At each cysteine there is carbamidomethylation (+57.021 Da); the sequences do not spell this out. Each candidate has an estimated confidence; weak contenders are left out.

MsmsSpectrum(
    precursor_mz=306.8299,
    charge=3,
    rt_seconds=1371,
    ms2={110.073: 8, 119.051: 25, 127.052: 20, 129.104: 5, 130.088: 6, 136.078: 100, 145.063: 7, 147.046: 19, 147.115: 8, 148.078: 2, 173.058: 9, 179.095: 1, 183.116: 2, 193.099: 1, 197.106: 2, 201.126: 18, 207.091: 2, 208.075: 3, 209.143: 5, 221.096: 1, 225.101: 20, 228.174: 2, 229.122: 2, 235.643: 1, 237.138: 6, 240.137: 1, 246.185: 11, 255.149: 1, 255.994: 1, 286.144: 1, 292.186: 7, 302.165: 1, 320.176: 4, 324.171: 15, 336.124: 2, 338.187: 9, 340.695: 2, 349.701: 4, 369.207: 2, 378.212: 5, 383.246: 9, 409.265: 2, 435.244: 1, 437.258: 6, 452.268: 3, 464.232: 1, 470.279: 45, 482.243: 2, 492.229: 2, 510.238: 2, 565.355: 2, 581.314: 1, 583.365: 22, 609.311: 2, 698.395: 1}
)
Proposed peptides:
1. YGN(deam)LSHVK	0.99
Modified residues: deamidation on N3 | Theoretical neutral mass: 917.4607 Da | Precursor error: +7.8 ppm | Explained intensity: 80% | From protein: A disintegrin and metalloproteinase with thrombospondin motifs 12 (ADAMTS12, P58397) | Protein positions: 123-130 | Protein's organism: Homo sapiens | Order not fixed by the main ion series: none
Ions assigned:
* 110.073 = immonium H
* 129.104 = y(1)-H2O
* 130.088 = y(1)-NH3
* 136.078 = immonium Y
* 145.063 = GN(deam)-CO internal
* 147.115 = y(1)
* 173.058 = GN(deam) internal
* 183.116 = LS-H2O internal
* 193.099 = a(2)
* 197.106 = SH-CO internal
* 201.126 = LS internal
* 207.091 = SH-H2O internal
* 209.143 = HV-CO internal
* 221.096 = b(2)
* 225.101 = SH internal
* 228.174 = y(2)-H2O
* 229.122 = N(deam)L internal
* 235.643 = y(4) 2+
* 237.138 = HV internal
* 246.185 = y(2)
* 286.144 = GN(deam)L internal
* 292.186 = y(5) 2+
* 320.176 = LSH-H2O internal
* 324.171 = SHV internal
* 336.124 = b(3)
* 338.187 = LSH internal
* 340.695 = y(6)-H2O 2+
* 349.701 = y(6) 2+
* 369.207 = y(7)-H2O 2+
* 378.212 = y(7) 2+
* 383.246 = y(3)
* 437.258 = LSHV internal
* 452.268 = y(4)-H2O
* 470.279 = y(4)
* 565.355 = y(5)-H2O
* 583.365 = y(5)
* 698.395 = y(6)

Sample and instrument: Sample species: Homo sapiens. Peptides were produced with trypsin as the protease. Fragmentation was done with HCD.